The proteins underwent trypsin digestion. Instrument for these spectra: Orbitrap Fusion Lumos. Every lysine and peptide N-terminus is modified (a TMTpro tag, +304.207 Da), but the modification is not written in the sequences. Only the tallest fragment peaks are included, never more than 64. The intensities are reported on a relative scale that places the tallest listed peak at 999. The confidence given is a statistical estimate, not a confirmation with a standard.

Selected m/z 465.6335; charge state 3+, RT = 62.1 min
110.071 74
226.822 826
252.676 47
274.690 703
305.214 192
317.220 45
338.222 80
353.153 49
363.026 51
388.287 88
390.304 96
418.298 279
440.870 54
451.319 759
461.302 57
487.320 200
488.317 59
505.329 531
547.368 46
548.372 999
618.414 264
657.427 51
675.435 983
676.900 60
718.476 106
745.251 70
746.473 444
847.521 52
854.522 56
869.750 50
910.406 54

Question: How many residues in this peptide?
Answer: 8 residues.

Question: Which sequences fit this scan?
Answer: LSLGATPK (confidence 99%)

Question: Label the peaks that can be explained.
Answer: 274.690 is y2++, 305.214 is tag ion, 390.304 is a1, 418.298 is b1, 451.319 is y1, 487.320 is b2-H2O, 505.329 is b2, 548.372 is y2, 618.414 is b3, 657.427 is b4-H2O, 675.435 is b4, 718.476 is a5, 746.473 is b5, 847.521 is b6

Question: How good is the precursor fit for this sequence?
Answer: Calculation gives m/z 465.6336, hence an error of -0.2 ppm.

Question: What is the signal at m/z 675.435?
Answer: m/z 675.435 is labelled b4, which refers to the first 4 residues (LSLG), charge 1+.

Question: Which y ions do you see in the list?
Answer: y1 and y2.